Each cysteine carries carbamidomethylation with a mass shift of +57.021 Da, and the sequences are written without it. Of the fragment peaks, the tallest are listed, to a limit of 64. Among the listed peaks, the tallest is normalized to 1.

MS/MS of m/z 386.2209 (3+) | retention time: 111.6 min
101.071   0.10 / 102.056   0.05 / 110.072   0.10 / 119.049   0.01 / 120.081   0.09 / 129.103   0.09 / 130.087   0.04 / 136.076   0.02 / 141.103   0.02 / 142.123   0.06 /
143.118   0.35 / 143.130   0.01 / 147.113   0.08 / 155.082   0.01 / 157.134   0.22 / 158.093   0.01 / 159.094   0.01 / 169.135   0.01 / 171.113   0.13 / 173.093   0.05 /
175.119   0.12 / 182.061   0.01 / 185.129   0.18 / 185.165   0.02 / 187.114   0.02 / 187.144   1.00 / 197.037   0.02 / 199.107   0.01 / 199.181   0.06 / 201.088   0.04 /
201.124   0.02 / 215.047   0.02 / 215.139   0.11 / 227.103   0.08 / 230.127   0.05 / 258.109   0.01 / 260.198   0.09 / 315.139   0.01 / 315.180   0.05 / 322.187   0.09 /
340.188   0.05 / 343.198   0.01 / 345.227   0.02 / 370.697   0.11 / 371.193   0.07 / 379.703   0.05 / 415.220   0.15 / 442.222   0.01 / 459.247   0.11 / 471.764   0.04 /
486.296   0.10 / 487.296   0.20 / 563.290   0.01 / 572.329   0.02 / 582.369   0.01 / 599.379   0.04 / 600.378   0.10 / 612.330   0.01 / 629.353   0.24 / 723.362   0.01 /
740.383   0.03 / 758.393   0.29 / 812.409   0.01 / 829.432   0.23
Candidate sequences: {"TILAEGLHFR": "99%"}
Calculated mass: 1155.6400 Da; Precursor error: +0.7 ppm; Explained intensity: 75%; Bond coverage: 8 of 9; Peptide ends: one end was not made by the enzyme; Order taken from the database: T1-I2
Interpreted peaks:
Imm-E: 102.056
Imm-H: 110.072
Imm-F: 120.081
internal GL-CO: 143.118
internal LA-CO: 157.134
y1-NH3: 158.093
internal GL: 171.113
internal AE-CO: 173.093
y1: 175.119
internal LA: 185.129
a2: 187.144
internal AE: 201.088
b2: 215.139
y3++: 230.127
internal AEG: 258.109
y5++: 315.180
y2: 322.187
y6-H2O++: 370.697
internal LAEG: 371.193
y6++: 379.703
y7++: 415.220
y3-NH3: 442.222
y3: 459.247
y8++: 471.764
y4: 572.329
y5-NH3: 612.330
y5: 629.353
y6-H2O: 740.383
y6: 758.393
y7-NH3: 812.409
y7: 829.432

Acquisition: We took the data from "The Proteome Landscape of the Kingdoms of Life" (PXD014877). Sample details: organism: Gallus gallus; fraction: high-pH fraction 7. Enzymatic digestion was performed using trypsin. Spectra were recorded on Q Exactive using HCD fragmentation.